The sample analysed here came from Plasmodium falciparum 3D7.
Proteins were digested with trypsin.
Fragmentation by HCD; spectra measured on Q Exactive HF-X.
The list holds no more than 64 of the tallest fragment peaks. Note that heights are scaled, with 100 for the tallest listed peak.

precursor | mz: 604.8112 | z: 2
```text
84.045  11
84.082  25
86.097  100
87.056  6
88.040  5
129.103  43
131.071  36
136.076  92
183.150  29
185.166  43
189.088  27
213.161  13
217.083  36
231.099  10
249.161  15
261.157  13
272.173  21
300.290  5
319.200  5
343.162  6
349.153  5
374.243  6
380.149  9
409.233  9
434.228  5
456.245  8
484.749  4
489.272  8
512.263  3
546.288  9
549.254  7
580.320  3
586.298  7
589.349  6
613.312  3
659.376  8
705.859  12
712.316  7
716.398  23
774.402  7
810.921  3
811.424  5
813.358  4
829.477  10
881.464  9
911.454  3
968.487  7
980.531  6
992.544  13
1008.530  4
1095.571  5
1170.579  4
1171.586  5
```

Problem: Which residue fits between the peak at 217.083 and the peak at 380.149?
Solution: The residue matching the gap of 163.066 is tyrosine (Y), residue mass 163.063.

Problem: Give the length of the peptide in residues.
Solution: The peptide has 10 residues.

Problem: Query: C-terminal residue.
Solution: K = lysine.

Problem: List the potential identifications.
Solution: SEYINLDINK (99%)

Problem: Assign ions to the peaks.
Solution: 261.157 -> y2, 374.243 -> y3, 489.272 -> y4, 716.398 -> y6, 829.477 -> y7, 992.544 -> y8, 217.083 -> b2, 380.149 -> b3, 129.103 -> y1-H2O, 189.088 -> a2, 343.162 -> internal NLD, 456.245 -> internal INLD, 84.045 -> imm E-H2O, 84.082 -> imm K-NH3, 86.097 -> imm L/I, 87.056 -> imm N, 88.040 -> imm D, 136.076 -> imm Y

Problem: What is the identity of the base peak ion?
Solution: m/z 86.097, ion imm L/I, the immonium ion of leucine or isoleucine.

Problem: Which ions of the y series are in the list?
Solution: y2, y3, y4, y6, y7 and y8.

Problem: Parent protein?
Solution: Eukaryotic translation initiation factor 5B (PF3D7_0607000, C6KSR8), residues 236 to 245.

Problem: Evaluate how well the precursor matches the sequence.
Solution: Calculation gives m/z 604.8115, hence an error of -0.5 ppm.